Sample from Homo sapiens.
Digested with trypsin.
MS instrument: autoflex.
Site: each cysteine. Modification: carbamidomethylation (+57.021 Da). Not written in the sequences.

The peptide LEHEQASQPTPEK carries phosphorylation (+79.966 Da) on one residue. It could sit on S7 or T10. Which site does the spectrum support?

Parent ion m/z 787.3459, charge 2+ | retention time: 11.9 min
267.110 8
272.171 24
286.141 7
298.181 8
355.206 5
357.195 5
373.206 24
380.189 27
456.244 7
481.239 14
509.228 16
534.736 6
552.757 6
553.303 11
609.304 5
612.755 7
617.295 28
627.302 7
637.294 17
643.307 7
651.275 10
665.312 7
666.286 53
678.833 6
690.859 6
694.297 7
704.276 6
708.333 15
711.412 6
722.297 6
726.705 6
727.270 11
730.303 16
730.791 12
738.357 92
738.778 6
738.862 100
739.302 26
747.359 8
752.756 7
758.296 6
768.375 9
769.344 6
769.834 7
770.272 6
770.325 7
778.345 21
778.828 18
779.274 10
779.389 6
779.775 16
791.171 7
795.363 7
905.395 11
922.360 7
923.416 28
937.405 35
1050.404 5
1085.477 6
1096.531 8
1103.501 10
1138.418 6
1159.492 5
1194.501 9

With the modification at T10, the peptide reads LEHEQASQPT(+79.97)PEK. Fits T10, not S7: y5 at 651.275, b7 at 795.363 and b8 at 923.416.

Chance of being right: 99%
Annotated peaks: int EH = 267.110, y3 = 373.206, b3 = 380.189, y4-H3PO4 = 456.244, a4 = 481.239, b4 = 509.228, y5-H3PO4 = 553.303, y11-H3PO4^2 = 617.295, b5 = 637.294, y5 = 651.275, b12-H3PO4^2 = 665.312, y11^2 = 666.286, b6 = 708.333, y12-NH3^2 = 722.297, p-H3PO4^2 = 738.357, p-H3PO4^2 iso1 = 738.862, y7-H3PO4 = 768.375, p-H2O^2 = 778.345, p-NH3^2 = 778.828, b7 = 795.363, b8-H2O = 905.395, b8 = 923.416, y8 = 937.405, y10-H3PO4 = 1096.531, b10-H3PO4 = 1103.501, y10 = 1194.501